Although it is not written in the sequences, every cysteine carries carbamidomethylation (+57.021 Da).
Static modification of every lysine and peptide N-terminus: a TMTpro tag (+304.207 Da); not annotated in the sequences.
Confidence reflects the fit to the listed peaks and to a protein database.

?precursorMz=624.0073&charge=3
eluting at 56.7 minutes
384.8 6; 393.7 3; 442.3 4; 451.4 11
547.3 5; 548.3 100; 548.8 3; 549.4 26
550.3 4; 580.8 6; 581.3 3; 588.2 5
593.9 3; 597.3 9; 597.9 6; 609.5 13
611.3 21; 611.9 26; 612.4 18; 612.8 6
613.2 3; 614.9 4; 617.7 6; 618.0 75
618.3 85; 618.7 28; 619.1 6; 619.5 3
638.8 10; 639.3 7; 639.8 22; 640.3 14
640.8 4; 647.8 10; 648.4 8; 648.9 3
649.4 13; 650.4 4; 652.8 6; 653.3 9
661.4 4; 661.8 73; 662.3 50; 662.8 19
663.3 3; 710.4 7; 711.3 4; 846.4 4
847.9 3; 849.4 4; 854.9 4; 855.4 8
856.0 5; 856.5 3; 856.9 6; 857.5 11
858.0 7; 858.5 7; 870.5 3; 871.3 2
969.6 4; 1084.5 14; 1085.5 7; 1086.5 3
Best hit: LYECVDHTPK
Probability correct: 0.98
Elemental formula: C71[13C]14H134N16[15N]4O24S; Backbone bonds with an ion: 7 of 9; Precursor neutral mass: 1869.000 Da; Order not fixed by the main ion series: L1-Y2, P9-K10
Peak identities: 451.4 = y1 or y5 2+, 548.3 = y2, 580.8 = y7 2+, 581.3 = b2, 611.3 = b7 2+, 618.3 = precursor-H2O 3+, 649.4 = y3, 650.4 = y3 M+1, 661.8 = b8 2+, 870.5 = b4, 969.6 = b5, 1084.5 = b6, 1085.5 = b6 M+1

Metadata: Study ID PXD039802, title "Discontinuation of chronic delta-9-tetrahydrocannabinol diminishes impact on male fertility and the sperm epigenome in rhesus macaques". The sample comes from Macaca mulatta. The sample: run type: fraction series; material: seminal fluid; mixed conditions: pre-THC, moderate THC, heavy THC and post-discontinuation samples plus pooled reference. enzyme=trypsin. Run on Orbitrap Fusion. Expect fragment mass errors of up to 0.5 m/z.